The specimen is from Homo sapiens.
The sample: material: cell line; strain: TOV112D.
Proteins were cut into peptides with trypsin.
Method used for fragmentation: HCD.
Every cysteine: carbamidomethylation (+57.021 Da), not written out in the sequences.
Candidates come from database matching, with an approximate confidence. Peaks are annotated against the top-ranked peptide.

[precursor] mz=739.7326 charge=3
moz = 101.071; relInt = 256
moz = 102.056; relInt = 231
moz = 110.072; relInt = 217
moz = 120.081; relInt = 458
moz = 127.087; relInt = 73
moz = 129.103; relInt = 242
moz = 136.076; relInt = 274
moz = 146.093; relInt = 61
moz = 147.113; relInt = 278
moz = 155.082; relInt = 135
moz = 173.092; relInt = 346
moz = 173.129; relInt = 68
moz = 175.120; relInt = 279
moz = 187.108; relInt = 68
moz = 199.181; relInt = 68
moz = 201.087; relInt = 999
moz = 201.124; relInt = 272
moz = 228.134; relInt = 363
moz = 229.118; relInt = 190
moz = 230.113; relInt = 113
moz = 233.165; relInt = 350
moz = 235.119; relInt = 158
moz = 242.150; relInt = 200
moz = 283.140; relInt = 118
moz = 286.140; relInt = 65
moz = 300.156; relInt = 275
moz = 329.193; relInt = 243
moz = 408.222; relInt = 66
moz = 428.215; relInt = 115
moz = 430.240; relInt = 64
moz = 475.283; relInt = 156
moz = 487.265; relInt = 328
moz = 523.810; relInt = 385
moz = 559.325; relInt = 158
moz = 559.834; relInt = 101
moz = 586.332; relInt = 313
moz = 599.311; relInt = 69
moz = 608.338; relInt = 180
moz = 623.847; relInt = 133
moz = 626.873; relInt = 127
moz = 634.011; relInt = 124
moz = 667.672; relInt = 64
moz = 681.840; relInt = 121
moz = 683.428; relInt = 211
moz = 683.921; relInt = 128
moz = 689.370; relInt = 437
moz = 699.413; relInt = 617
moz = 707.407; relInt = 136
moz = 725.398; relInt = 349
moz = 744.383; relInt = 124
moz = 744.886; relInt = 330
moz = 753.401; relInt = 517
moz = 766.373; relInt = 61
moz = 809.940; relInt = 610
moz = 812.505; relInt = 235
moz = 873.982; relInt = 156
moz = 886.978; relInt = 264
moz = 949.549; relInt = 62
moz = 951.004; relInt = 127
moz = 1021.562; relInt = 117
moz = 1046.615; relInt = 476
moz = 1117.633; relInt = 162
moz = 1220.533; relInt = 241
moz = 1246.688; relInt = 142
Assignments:
175.120 y(1)+
329.193 y(3)+
430.240 y(4)+
487.265 y(5)+
586.332 y(6)+
699.413 y(7)+
812.505 y(8)+
949.549 y(9)+
475.283 y(9)++
1046.615 y(10)+
523.810 y(10)++
1117.633 y(11)+
559.325 y(11)++
1246.688 y(12)+
623.847 y(12)++
689.370 y(13)++
753.401 y(14)++
809.940 y(15)++
201.087 b(2)+
300.156 b(3)+
428.215 b(4)+
599.311 b(5)+
744.383 y(14)-H2O++
744.886 y(14)-NH3++
886.978 y(16)-NH3++
951.004 y(17)-NH3++
173.092 a(2)+
127.087 int. PG-CO
155.082 int. PG
201.124 int. EV-CO
228.134 int. VQ
229.118 int. EV
235.119 int. PH
242.150 int. LQ
101.071 imm(Q)
102.056 imm(E)
110.072 imm(H)
Best hit: AEVQK(carb)LQMEAPHIIVGTPGR, probability 0.95; alternatively (carb)-AEVQKLQMEAPHIIVGTPGR, probability 0.05
Molecular formula: C96H161N29O29S
Calculated monoisotopic mass: 2216.1736 Da
Share of listed intensity explained: 70%
Bond coverage: 17 of 19
Protein: Eukaryotic initiation factor 4A-I (EIF4A1, P60842)
Location: 142-161
Organism: Homo sapiens
Stretches of unproven order: A1-E2, P18-G19